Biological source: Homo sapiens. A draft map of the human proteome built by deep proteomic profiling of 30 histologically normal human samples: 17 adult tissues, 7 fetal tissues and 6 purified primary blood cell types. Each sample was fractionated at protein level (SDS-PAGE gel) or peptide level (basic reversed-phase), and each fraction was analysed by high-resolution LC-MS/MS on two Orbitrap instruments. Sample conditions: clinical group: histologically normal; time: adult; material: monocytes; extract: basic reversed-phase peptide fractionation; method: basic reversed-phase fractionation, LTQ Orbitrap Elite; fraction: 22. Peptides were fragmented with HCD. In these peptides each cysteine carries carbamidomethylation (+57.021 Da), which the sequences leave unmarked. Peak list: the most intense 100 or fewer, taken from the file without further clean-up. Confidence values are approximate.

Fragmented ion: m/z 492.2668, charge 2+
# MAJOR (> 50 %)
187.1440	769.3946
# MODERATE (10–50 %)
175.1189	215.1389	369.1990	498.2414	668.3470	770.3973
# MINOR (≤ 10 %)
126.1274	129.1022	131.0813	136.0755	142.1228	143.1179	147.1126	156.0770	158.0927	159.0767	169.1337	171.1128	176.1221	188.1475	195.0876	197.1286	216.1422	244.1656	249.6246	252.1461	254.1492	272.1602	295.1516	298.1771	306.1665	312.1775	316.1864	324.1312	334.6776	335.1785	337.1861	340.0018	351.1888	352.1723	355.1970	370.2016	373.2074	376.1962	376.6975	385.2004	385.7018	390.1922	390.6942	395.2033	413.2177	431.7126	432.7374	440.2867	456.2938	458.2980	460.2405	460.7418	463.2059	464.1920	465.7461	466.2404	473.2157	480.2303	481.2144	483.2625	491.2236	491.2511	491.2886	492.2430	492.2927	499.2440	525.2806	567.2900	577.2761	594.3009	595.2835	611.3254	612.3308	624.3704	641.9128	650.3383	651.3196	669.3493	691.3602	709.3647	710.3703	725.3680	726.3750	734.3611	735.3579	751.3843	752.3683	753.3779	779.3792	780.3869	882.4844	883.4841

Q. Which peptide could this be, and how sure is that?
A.
1) TLTGIEGHR (99%)

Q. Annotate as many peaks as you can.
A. 131.0813 int(TG-CO); 143.1179 int(GI-CO); 158.0927 y(1)-NH3; 159.0767 int(TG); 171.1128 int(GI); 175.1189 y(1); 176.1221 y(1) 13C; 187.1440 a(2); 188.1475 a(2) 13C; 195.0876 int(GH); 197.1286 b(2)-H2O; 215.1389 b(2); 216.1422 b(2) 13C; 249.6246 y(4)++; 254.1492 int(LTG-H2O); 272.1602 int(LTG); 295.1516 y(2)-NH3; 298.1771 b(3)-H2O; 306.1665 y(5)++; 312.1775 y(2); 316.1864 b(3); 324.1312 int(EGH); 334.6776 y(6)++; 335.1785 y(6)++ 13C; 351.1888 y(3)-H2O; 352.1723 y(3)-NH3; 355.1970 b(4)-H2O; 369.1990 y(3); 370.2016 y(3) 13C; 373.2074 b(4); 376.1962 y(7)-H2O++; 376.6975 y(7)-H2O++ 13C; 385.2004 y(7)++; 385.7018 y(7)++ 13C; 432.7374 y(8)-H2O++; 480.2303 y(4)-H2O; 481.2144 y(4)-NH3; 483.2625 parent-H2O++; 498.2414 y(4); 499.2440 y(4) 13C; 594.3009 y(5)-NH3; 611.3254 y(5); 612.3308 y(5) 13C; 650.3383 y(6)-H2O; 651.3196 y(6)-NH3; 668.3470 y(6); 669.3493 y(6) 13C; 751.3843 y(7)-H2O; 752.3683 y(7)-NH3; 753.3779 y(7)-NH3 13C; 769.3946 y(7); 770.3973 y(7) 13C; 882.4844 y(8); 883.4841 y(8) 13C

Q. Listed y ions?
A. y1, y2, y3, y4, y5, y6, y7 and y8.

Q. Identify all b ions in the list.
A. b2, b3 and b4.

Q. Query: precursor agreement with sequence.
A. m/z calculated: 492.2671. Resulting error: -0.6 ppm.

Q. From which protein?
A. Hexokinase-3 (HK3, P52790), residues 109 to 117.